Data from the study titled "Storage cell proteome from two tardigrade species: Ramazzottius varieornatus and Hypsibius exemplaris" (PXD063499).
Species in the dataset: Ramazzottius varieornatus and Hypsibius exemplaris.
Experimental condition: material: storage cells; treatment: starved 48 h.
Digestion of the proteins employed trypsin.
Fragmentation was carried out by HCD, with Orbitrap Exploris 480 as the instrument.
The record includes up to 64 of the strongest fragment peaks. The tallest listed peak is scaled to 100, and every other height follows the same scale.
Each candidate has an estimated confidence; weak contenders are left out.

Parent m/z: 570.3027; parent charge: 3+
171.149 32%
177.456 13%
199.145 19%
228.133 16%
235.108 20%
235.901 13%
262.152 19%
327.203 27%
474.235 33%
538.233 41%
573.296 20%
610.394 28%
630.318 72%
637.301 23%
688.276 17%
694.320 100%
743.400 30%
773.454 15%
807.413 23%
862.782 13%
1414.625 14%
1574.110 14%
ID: VVQVIAYELGVEM(ox)SR
P(correct): 0.99
Modifications: oxidation on M13
Theoretical neutral mass: 1707.8866 Da
Matched intensity: 77%
Backbone bonds with an ion: 8 of 14
Protein's organism: Ramazzottius varieornatus
Observed mass: 1707.886 Da
Labelled peaks: 694.320 = y6, 630.318 = y6-CH4SO, 538.233 = y4, 474.235 = y4-CH4SO, 171.149 = a2, 610.394 = b6, 327.203 = b3, 637.301 = y5, 573.296 = y5-CH4SO, 235.108 = internal AY, 199.145 = b2, 262.152 = y2, 228.133 = internal VQ, 773.454 = b7